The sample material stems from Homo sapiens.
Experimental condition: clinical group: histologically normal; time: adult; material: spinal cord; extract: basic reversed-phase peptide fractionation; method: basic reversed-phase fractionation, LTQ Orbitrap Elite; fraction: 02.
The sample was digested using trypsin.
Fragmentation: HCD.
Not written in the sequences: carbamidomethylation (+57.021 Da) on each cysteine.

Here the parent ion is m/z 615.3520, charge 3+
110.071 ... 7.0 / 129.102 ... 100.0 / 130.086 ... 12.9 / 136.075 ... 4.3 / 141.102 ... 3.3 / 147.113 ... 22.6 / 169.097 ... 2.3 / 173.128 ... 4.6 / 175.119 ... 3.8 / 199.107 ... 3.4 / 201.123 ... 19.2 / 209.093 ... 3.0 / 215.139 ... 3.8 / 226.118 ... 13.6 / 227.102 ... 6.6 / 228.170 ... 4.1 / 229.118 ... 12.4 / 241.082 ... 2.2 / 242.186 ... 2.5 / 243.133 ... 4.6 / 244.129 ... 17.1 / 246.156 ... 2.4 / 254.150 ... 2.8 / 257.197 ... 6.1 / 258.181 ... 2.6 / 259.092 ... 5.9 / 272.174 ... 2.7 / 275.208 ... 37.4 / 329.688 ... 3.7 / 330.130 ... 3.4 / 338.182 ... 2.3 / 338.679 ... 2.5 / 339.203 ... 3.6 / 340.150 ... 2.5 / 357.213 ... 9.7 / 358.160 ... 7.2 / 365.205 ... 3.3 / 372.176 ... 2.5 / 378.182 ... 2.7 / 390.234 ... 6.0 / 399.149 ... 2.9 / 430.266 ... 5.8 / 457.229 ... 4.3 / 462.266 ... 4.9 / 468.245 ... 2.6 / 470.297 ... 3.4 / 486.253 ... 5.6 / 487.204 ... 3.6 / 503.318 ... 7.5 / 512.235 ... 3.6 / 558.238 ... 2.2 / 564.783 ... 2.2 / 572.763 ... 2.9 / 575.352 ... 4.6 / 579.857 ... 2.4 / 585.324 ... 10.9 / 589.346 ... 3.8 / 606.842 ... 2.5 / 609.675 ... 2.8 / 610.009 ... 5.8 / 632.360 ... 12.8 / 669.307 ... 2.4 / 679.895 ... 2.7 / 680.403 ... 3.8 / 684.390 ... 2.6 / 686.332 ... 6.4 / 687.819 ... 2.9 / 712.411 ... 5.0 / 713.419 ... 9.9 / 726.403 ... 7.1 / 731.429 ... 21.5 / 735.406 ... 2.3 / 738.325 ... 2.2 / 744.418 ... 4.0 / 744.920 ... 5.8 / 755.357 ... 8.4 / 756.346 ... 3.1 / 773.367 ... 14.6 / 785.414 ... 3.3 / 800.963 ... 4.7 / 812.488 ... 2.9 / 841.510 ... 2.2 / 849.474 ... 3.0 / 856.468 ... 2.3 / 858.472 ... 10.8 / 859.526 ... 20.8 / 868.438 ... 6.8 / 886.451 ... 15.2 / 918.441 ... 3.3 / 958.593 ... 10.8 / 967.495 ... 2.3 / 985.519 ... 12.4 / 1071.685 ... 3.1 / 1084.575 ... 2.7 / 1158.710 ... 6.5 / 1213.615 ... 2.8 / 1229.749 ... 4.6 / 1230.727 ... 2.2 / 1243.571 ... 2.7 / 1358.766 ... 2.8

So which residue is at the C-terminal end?
Lysine, written K.

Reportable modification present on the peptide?
No modifications to list.

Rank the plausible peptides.
KDIEEASLVKVELDKK
Probability: 0.99

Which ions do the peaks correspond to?
  147.113 y1+
  275.208 y2+
  390.234 y3+
  503.318 y4+
  632.360 y5+
  731.429 y6+
  859.526 y7+
  430.266 y7++
  958.593 y8+
  1071.685 y9+
  1158.710 y10+
  579.857 y10++
  1229.749 y11+
  679.895 y12++
  744.418 y13++
  800.963 y14++
  858.472 y15++
  244.129 b2+
  357.213 b3+
  486.253 b4+
  686.332 b6+
  773.367 b7+
  886.451 b8+
  985.519 b9+
  606.842 b11++
  785.414 b14++
  849.474 b15++
  129.102 y1-H2O+
  130.086 y1-NH3+
  257.197 y2-H2O+
  258.181 y2-NH3+
  713.419 y6-H2O+
  841.510 y7-H2O+
  735.406 y13-H2O++
  226.118 b2-H2O+
  227.102 b2-NH3+
  339.203 b3-H2O+
  468.245 b4-H2O+
  669.307 b6-NH3+
  755.357 b7-H2O+
  756.346 b7-NH3+
  378.182 b7-H2O++
  868.438 b8-H2O+
  609.675 parent-NH3+++
  173.128 internal SL-CO
  201.123 internal SL
  215.139 internal IE-CO
  228.170 internal VK
  229.118 internal DI
  241.082 internal EE-H2O
  243.133 internal IE
  259.092 internal EE
  330.130 internal EEA
  340.150 internal DIE-H2O
  358.160 internal DIE
  372.176 internal IEE
  457.229 internal VELD
  470.297 internal KVEL
  487.204 internal DIEE
  610.009 parent-NH3+++ iso1
  680.403 y12++ iso1
  744.920 y13++ iso1

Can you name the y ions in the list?
y1, y2, y3, y4, y5, y6, y7, y8, y9, y10, y11, y12, y13, y14 and y15.

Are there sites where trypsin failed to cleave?
It contains 3, located after K1, K10 and K15.

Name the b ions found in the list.
b2, b3, b4, b6, b7, b8, b9, b11, b14 and b15.